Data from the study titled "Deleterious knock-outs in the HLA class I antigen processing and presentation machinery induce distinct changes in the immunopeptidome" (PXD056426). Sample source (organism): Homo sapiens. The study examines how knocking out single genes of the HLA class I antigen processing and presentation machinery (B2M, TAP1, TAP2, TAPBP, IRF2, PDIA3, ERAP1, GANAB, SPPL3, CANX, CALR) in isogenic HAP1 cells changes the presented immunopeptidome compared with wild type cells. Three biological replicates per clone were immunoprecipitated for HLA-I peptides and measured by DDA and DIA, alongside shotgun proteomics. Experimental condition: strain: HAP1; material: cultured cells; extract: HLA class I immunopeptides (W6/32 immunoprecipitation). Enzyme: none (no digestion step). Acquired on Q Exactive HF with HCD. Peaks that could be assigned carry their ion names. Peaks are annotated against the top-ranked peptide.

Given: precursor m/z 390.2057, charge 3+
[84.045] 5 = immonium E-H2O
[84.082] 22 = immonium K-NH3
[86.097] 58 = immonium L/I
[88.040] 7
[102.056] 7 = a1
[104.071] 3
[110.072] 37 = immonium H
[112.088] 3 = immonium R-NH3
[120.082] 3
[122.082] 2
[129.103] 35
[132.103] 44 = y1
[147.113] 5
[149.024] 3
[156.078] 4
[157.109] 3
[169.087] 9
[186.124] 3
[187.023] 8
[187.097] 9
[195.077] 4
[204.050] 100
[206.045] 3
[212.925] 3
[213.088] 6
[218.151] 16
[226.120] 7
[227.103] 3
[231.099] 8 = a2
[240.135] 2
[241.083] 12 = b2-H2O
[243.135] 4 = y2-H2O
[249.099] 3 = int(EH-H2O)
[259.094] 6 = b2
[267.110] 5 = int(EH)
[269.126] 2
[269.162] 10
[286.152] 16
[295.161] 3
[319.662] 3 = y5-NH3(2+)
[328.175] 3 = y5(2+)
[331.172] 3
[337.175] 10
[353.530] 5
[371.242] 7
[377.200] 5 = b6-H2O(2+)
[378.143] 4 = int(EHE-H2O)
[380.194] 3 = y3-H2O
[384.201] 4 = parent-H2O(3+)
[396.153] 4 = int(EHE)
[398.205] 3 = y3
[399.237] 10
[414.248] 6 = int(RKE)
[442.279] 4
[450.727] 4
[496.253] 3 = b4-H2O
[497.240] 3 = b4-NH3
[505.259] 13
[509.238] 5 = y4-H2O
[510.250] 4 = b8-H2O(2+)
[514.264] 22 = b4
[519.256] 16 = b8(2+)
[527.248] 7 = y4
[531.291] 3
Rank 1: EEVRKEHEI (confidence 0.99)
Mods: none
Calculated mass: 1167.5884 Da
Bond coverage: 5 of 8
Source protein: Translin-associated factor X-interacting protein 1 (TSNAXIP1, Q2TAA8)
Residues: 283-291
Taxon: Homo sapiens